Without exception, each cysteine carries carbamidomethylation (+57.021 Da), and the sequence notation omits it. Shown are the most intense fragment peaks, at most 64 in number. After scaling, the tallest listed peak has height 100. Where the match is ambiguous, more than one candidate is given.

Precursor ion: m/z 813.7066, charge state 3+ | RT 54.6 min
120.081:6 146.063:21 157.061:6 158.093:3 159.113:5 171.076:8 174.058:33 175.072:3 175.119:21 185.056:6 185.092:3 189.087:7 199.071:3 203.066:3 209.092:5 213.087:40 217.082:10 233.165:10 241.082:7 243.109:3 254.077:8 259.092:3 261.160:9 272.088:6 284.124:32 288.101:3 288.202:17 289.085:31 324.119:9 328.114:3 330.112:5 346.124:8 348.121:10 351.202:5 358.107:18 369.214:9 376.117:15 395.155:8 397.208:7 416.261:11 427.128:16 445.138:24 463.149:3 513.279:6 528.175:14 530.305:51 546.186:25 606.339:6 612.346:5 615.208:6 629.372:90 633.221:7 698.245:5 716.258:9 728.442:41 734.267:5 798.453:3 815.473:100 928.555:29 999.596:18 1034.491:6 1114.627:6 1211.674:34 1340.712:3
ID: [Carbamyl]-MNSSTSTMSEEPDALSVVNQLR
Chance of being right: 0.99
Chemical formula: C97H163N29O40S2
Cleavages seen: 12 of 21
Source protein: Armadillo repeat-containing protein 1 (ARMC1, Q9NVT9)
Position in protein: 1-22
Order not fixed by the main ion series: M1-E10
Fragment assignments: internal SS-H2O at 157.061, y1-NH3 at 158.093, internal ST-H2O at 171.076, internal SS at 175.072, y1 at 175.119, internal PD-CO at 185.092, internal ST at 189.087, internal SE-H2O at 199.071, internal PD at 213.087, internal SE at 217.082, internal EE-H2O at 241.082, internal NQ at 243.109, internal EE at 259.092, internal PDA at 284.124, y2 at 288.202, internal SEE-H2O at 328.114, internal MSE-H2O at 330.112, internal SEE at 346.124, internal MSE at 348.121, internal PDAL at 397.208, y3 at 416.261, y4-NH3 at 513.279, y4 at 530.305, y11²⁺ at 606.339, y5-NH3 at 612.346, y5 at 629.372, y6 at 728.442, y7-NH3 at 798.453, y7 at 815.473, y8 at 928.555, y9 at 999.596, y10 at 1114.627, y11 at 1211.674, y12 at 1340.712

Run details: Material from Homo sapiens was analysed. Protease for the digest: trypsin. Dissociation method: HCD.